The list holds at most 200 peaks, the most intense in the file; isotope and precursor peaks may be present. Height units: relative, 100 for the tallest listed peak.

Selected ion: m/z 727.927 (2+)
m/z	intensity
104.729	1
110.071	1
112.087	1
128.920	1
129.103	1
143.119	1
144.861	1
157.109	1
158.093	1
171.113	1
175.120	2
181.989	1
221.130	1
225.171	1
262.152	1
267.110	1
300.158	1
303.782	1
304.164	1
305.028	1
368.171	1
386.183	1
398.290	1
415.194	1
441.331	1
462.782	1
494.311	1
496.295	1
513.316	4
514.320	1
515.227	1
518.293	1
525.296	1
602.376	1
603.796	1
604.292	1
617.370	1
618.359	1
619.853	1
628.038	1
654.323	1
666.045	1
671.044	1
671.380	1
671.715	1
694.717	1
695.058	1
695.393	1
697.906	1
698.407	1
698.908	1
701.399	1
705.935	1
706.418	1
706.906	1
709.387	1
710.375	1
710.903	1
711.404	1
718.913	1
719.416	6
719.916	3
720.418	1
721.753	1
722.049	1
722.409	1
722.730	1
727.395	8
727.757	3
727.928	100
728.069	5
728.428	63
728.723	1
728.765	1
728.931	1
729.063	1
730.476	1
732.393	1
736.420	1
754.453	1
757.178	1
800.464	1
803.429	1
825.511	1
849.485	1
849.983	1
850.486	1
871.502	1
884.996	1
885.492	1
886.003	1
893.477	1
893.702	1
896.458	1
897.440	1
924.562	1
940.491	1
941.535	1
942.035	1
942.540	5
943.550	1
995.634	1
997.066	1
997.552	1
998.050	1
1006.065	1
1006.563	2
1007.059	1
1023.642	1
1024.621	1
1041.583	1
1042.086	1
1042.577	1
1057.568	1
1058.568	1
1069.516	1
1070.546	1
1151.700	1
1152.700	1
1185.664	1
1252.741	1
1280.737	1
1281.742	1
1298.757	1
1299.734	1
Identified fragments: 175.12: y1, 304.16: y2, 701.40: y6, 800.46: y7, 871.50: y8, 942.54: y9, 1057.57: y10, 1185.66: y11, 1298.76: y12, 398.29: b3, 513.32: b4, 754.45: b7, 924.56: b9, 462.78: b9 2+, 1023.64: b10, 1151.70: b11, 1280.74: b12, 157.11: y1-H2O, 158.09: y1-NH3, 415.19: y3-NH3, 496.30: b4-NH3, 995.63: a10, 1252.74: a12, 718.91: parent-H2O 2+, 719.42: parent-NH3 2+, 727.93: parent 2+, 143.12: internal AV-CO, 171.11: internal AV, 112.09: R-NH3 immonium, 514.32: b4 13C, 719.92: parent-NH3 2+ 13C, 720.42: parent-NH3 2+ 13C2, 728.43: parent 2+ 13C, 728.93: parent 2+ 13C2, 943.55: y9 13C, 1058.57: y10 13C, 1152.70: b11 13C, 1281.74: b12 13C
Leading candidate: RLKDAAVAVVQER
Match confidence: high
Elemental formula: C62H111N21O19
Theoretical neutral mass: 1453.8365 Da
Bond coverage: 11 of 12
Probable second peptide in the scan: FTHEHADLLESR (2+), giving 262.15: y2, 386.18: b3, 515.23: b4, 732.39: y6, 803.43: y7, 940.49: y8

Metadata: The sample material stems from Desulfofundulus sp. TPOSR. Sample conditions: strain: TPOSR (DSM 110707); genome: GCF_011393055.1; material: cells; treatment: lactate (20 mM) as electron donor; time: mid-exponential phase. Protein cleavage by trypsin. Mass spectrometer Orbitrap Exploris 480, fragmentation HCD.